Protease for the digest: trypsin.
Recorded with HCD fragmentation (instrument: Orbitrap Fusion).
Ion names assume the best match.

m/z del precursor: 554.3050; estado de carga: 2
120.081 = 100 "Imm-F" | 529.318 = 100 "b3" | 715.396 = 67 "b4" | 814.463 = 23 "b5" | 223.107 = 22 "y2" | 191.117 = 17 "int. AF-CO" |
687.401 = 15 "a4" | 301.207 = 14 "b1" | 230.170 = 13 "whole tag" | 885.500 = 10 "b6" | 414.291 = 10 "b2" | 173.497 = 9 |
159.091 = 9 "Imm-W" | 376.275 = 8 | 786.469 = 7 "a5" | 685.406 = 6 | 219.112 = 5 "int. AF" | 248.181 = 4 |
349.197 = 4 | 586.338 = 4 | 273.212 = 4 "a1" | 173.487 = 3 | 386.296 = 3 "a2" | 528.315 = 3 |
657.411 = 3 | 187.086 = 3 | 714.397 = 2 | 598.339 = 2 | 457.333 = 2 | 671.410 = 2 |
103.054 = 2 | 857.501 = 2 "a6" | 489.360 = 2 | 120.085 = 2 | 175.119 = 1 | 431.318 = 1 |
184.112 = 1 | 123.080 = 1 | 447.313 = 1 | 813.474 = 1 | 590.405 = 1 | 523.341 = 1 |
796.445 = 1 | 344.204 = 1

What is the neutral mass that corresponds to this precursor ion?
The expression (m/z − 1.00728) × 2 evaluates to 1106.595 Da.

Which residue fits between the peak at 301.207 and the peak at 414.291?
The distance between the peaks is 113.084, which fits the residue mass of leucine or isoleucine (L/I), 113.084.

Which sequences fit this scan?
#1 [TMT6plex]-AIDWVAFG, confident

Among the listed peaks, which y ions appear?
y2.

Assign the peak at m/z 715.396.
The ion at m/z 715.396 is b4, corresponding to the first 4 residues (AIDW), charge 1+.